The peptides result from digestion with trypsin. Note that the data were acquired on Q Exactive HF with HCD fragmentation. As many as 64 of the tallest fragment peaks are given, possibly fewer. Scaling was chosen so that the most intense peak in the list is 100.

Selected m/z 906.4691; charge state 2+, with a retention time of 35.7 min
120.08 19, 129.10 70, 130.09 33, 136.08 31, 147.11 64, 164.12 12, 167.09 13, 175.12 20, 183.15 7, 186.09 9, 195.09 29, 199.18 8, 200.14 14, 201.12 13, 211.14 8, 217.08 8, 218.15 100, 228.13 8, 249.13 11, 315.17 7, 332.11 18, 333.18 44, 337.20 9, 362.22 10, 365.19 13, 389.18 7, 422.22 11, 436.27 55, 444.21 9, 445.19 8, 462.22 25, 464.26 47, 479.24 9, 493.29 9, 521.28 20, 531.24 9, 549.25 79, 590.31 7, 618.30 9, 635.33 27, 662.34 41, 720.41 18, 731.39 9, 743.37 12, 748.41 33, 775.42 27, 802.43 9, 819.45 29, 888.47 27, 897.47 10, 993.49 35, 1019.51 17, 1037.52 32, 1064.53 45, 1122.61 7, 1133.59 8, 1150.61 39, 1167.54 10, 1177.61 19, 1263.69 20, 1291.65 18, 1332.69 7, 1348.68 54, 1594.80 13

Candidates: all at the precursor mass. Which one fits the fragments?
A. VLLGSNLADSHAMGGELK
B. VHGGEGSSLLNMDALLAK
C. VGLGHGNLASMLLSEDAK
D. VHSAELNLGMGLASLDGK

C fits best.

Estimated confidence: very high, 99%
Fragment annotation:
218.15 → y2
549.25 → y5
129.10 → a2
147.11 → y1
436.27 → a5
1348.68 → y13
464.26 → b5
1064.53 → y10
333.18 → y3
662.34 → y6
1150.61 → b12
993.49 → y9
130.09 → y1-NH3
748.41 → b8
1037.52 → b11
819.45 → b9
195.09 → internal-GH
888.47 → b10-H2O
775.42 → y7
635.33 → b7
462.22 → y4
1263.69 → b13
521.28 → b6
1177.61 → y11
1291.65 → y12
332.11 → internal-SED
720.41 → a8
1019.51 → b11-H2O
200.14 → y2-H2O
201.12 → y2-NH3
365.19 → internal-GLGH
1594.80 → b16
167.09 → internal-GH-CO
743.37 → y14 2+
422.22 → internal-HGNL
897.47 → p-H2O 2+
444.21 → y4-H2O
802.43 → b9-NH3
531.24 → y5-H2O
618.30 → b7-NH3
731.39 → b8-NH3
228.13 → internal-NL
1133.59 → b12-NH3
217.08 → internal-SE
315.17 → y3-H2O
1122.61 → a12